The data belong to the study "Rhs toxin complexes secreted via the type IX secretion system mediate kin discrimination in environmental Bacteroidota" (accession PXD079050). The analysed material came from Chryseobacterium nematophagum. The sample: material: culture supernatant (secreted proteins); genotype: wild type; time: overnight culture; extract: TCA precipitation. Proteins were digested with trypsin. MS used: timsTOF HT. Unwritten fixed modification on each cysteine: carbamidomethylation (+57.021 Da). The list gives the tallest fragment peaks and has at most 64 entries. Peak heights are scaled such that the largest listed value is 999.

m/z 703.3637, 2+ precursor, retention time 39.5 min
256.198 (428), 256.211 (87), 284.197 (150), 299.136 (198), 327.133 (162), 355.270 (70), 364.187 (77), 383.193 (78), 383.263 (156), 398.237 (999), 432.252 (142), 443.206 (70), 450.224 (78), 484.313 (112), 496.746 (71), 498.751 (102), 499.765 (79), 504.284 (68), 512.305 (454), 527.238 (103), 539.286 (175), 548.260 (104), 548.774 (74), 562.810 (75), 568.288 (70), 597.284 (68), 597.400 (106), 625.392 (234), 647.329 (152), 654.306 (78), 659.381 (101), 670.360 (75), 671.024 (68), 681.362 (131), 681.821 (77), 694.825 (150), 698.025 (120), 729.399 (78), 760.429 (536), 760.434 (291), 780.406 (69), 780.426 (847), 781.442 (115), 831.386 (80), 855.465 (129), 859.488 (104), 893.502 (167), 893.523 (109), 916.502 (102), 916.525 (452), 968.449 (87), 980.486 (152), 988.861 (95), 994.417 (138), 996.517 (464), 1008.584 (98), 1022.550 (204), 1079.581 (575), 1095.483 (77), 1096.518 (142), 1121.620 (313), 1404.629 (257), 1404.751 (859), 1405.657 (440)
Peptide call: YYYGVTNLASVR, probability 0.99
Molecular formula: C65H96N16O19 | Monoisotopic mass: 1404.7038 Da | Share of listed intensity explained: 17% | Taxon: Chryseobacterium nematophagum
What each peak is:
- y10, 1079.581
- y7, 760.429
- y9, 916.525
- a2, 299.136
- b2, 327.133
- y4, 432.252
- y6, 659.381